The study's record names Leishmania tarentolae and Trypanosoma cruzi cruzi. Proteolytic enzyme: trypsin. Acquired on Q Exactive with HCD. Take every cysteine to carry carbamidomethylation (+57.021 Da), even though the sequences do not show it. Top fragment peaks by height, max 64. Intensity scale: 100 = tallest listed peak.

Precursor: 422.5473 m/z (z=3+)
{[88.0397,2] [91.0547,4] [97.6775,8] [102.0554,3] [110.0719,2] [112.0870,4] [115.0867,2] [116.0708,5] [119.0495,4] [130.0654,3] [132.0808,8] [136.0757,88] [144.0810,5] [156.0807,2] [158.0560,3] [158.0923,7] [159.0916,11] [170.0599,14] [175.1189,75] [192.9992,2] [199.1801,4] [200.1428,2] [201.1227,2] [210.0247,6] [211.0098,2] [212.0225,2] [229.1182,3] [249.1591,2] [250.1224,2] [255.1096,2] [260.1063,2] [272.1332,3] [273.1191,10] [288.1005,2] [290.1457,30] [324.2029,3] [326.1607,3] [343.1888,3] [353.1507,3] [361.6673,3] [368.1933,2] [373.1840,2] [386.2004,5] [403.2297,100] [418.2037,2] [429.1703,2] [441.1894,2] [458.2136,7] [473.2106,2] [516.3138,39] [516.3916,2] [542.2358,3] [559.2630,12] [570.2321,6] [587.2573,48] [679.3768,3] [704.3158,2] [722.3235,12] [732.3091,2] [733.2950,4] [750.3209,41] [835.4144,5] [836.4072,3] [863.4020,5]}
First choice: WRDEYLLDR
Confidence: 99%
Calculated mass: 1264.6200 Da
Mass error: +0.0 ppm
Backbone bonds with an ion: 7 of 8
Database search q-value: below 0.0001
Species: Leishmania tarentolae
Neutral mass: 1264.620 Da
Order taken from the database: W1-R2
Interpreted peaks: {"403.2297": "y3", "136.0757": "imm Y", "175.1189": "y1", "587.2573": "b4", "750.3209": "b5", "516.3138": "y4", "290.1457": "y2", "722.3235": "a5", "559.2630": "a4", "159.0916": "imm W", "273.1191": "y2-NH3", "458.2136": "b3", "158.0923": "y1-NH3", "570.2321": "b4-NH3", "835.4144": "a6", "863.4020": "b6", "386.2004": "y3-NH3", "733.2950": "b5-NH3", "112.0870": "imm R-NH3", "229.1182": "int. LD", "679.3768": "y5", "326.1607": "b2-NH3", "343.1888": "b2", "102.0554": "imm E", "272.1332": "y2-H2O", "441.1894": "b3-NH3", "201.1227": "int. LD-CO", "732.3091": "b5-H2O", "88.0397": "imm D"}